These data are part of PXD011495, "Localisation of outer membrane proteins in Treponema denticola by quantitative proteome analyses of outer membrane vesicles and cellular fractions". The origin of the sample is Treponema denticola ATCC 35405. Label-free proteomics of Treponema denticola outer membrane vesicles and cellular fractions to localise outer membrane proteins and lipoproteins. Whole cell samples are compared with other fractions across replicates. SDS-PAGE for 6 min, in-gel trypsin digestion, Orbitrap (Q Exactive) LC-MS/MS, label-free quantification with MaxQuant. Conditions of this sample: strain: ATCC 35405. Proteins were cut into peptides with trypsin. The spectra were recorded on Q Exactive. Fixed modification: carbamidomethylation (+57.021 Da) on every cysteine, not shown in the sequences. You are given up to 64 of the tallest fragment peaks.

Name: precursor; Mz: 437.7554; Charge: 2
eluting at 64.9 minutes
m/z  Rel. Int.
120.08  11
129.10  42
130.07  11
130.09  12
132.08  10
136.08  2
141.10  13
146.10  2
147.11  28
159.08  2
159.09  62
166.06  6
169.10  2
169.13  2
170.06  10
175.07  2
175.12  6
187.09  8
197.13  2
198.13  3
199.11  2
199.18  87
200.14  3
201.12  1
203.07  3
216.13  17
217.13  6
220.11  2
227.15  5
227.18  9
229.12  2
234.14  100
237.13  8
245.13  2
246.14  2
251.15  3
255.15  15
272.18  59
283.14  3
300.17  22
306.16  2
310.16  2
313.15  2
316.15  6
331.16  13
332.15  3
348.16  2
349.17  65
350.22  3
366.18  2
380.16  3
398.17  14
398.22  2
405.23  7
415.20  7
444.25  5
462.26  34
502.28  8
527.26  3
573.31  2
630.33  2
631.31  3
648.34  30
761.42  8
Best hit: LLWIDSK (confidence 0.99)
Modified residues: none; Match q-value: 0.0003; Species: Treponema denticola
Assigned peaks: y1-18 = 129.10, y1-17 = 130.09, y1 = 147.11, W immonium = 159.09, int DS-28 = 175.07, a2 = 199.18, int ID-28 = 201.12, int DS = 203.07, y2-18 = 216.13, b2 = 227.18, int ID = 229.12, y2 = 234.14, int LW-28 = 272.18, int LW = 300.17, y5-17^2+ = 316.15, y3-18 = 331.16, y3-17 = 332.15, y3 = 349.17, int WID = 415.20, y4-18 = 444.25, y4 = 462.26, y5-18 = 630.33, y5-17 = 631.31, y5 = 648.34, y6 = 761.42
Further peaks fit a co-eluting peptide: FLHELVAPVMR [z=3] - y1 = 175.12, y2 = 306.16, b3 = 398.22, y3 = 405.23, y4 = 502.28, b4 = 527.26, y5 = 573.31